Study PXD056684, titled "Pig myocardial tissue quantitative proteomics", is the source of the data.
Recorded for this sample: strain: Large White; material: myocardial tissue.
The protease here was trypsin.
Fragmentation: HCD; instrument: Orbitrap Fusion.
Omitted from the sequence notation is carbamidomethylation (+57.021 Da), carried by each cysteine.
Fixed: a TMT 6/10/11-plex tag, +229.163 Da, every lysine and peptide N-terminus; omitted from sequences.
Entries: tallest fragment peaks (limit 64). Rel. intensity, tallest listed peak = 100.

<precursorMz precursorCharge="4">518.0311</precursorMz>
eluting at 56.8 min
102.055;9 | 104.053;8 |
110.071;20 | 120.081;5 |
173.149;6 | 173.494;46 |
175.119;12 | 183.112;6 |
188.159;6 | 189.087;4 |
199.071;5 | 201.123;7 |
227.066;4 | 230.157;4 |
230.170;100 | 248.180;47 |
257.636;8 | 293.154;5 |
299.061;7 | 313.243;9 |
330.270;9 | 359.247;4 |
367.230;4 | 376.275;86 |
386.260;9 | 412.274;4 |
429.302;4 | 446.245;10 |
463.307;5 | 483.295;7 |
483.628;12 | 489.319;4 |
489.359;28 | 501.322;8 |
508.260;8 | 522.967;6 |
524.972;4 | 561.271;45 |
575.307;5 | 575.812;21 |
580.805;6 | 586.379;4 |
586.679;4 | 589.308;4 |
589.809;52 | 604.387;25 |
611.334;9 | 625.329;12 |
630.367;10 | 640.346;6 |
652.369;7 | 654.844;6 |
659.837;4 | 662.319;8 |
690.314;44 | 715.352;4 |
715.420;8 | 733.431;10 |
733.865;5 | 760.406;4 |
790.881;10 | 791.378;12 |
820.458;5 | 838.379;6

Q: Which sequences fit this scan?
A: SEDEMKASEDLK, 99%

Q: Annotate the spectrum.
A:
mz,ion
376.275,y1
489.359,y2
604.387,y3
733.431,y4
820.458,y5
446.245,b2
561.271,b3
690.314,b4
589.809,b6²⁺
625.329,b7²⁺
790.881,b10²⁺
359.247,y1-NH3
586.379,y3-H2O
715.420,y4-H2O
580.805,b6-H2O²⁺
659.837,b8-H2O²⁺
662.319,a4
429.302,int KA
102.055,E immonium
104.053,M immonium
230.170,cleaved tag
791.378,b10²⁺ M+1

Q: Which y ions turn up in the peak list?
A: y1, y2, y3, y4 and y5.